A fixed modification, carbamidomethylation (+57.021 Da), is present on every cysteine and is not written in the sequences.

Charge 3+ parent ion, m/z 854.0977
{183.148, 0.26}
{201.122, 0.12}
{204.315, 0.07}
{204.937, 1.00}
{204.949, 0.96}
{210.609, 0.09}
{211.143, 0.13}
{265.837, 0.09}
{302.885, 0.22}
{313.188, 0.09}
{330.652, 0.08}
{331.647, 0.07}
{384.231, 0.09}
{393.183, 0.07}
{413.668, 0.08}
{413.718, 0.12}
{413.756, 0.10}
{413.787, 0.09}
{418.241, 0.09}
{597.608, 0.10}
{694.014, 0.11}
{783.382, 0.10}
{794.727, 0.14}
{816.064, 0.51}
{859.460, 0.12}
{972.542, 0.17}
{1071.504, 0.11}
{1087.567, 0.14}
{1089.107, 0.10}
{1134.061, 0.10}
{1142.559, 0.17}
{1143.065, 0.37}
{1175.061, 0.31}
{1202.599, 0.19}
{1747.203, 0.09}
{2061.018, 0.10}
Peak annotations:
ion	m/z
a2+	183.148
b2+	211.143
y3+	418.241
y20+++	783.382
y7+	859.460
y8+	972.542
y9+	1087.567
y10+	1202.599
Peptide: LPPM(ox)SEELSDKIDDLAQEIKDR with an M+2 precursor
Match probability: 75%
Not ruled out: LPP(ox)MSEELSDKIDDLAQEIKDR with an M+2 precursor 15%
Too few site-determining ions to place the modification firmly.
Protein's organism: Mus musculus
Neutral mass: 2559.271 Da (M+2 peak)

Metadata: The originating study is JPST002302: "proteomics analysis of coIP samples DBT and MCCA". Origin (species): Mus musculus. Sample details: treatment: anti-MCCA antibody pull-down. The protein sample was treated with trypsin for digestion. Fragmentation was carried out by HCD, with Q Exactive as the instrument.